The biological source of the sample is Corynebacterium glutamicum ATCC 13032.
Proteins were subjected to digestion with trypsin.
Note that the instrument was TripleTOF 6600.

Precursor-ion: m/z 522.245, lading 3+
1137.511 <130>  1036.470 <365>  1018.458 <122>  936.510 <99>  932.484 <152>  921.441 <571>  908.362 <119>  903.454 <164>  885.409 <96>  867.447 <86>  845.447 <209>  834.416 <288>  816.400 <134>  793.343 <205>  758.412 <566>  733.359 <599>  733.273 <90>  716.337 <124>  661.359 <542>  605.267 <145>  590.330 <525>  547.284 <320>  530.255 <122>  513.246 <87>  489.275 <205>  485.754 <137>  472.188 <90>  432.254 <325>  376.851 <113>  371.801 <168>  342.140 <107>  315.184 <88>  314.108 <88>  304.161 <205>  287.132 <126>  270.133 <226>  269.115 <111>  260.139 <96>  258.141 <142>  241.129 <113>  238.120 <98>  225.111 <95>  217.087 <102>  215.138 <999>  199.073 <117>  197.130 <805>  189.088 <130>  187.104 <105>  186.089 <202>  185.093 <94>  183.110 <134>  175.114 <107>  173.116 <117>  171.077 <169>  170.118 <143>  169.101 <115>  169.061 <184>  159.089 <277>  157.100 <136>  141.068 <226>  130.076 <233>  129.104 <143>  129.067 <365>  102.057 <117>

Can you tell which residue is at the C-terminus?
K = lysine.

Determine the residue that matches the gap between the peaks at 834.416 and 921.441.
The spacing comes out at 87.025. That corresponds to serine (S), residue mass 87.032.

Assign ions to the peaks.
432.254 (y3 +REK), 547.284 (y4 +D), 733.359 (y5 +W), 834.416 (y6 +T), 921.441 (y7 +S), 1036.470 (y8 +D), 1137.511 (y9 +T), 1018.458 (b9), 258.141 (y2-18), 530.255 (y4-17), 716.337 (y5-17), 816.400 (y6-18), 102.057 (a1), 215.138 (a2), 159.089 (imm. W)

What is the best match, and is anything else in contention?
{"EIANTDSTWDREK": "99%"}

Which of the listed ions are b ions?
b9.

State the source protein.
Chaperonin GroEL 1 (groEL1, Q8NSS0), residues 350 to 362.

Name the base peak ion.
The peak at m/z 215.138 is the ion a2, which here means the first 2 residues (EI), charge 1+, minus CO.

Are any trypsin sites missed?
1 skipped, after R11.